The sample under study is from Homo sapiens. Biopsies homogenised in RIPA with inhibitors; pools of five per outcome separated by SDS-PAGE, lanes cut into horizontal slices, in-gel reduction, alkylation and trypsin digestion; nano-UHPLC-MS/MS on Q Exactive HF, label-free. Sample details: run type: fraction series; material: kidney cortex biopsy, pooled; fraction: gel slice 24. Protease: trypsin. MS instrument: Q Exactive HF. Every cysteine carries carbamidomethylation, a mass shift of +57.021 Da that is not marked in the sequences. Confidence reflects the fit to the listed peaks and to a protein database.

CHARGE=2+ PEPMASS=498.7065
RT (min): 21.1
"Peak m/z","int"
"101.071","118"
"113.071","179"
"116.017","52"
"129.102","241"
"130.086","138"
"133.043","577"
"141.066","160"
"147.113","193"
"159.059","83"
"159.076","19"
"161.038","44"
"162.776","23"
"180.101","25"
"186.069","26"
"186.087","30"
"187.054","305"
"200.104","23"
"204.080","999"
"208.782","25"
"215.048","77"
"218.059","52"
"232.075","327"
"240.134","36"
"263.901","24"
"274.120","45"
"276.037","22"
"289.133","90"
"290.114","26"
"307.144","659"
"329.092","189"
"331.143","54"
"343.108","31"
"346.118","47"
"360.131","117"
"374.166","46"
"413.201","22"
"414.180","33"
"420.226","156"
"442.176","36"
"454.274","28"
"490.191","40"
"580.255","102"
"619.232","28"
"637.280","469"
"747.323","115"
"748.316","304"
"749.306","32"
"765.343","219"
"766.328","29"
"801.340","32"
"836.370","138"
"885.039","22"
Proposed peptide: CAQGCICK
P(correct): 99%
Molecular formula: C37H65N13O13S3
Calculated mass: 995.3987 Da
Error: -0.2 ppm
Matched intensity: 75%
Bonds covered: 7 of 7
Observed mass: 995.398 Da
Order not fixed by the main ion series: none
Marked peaks: 204.08 = a(2) | 307.14 = y(2) | 133.04 = a(1) | 637.28 = y(5) | 232.08 = b(2) | 748.32 = y(6)-NH3 | 129.10 = y(1)-H2O | 765.34 = y(6) | 147.11 = y(1) | 420.23 = y(3) | 130.09 = y(1)-NH3 | 836.37 = y(7) | 101.07 = immonium Q | 360.13 = b(3) | 580.26 = y(4) | 289.13 = y(2)-H2O | 331.14 = internal-GCI | 218.06 = internal-GC | 346.12 = internal-QGC | 274.12 = internal-CI | 490.19 = precursor-NH3 2+ | 343.11 = b(3)-NH3 | 186.09 = internal-QG | 290.11 = y(2)-NH3 | 200.10 = internal-AQ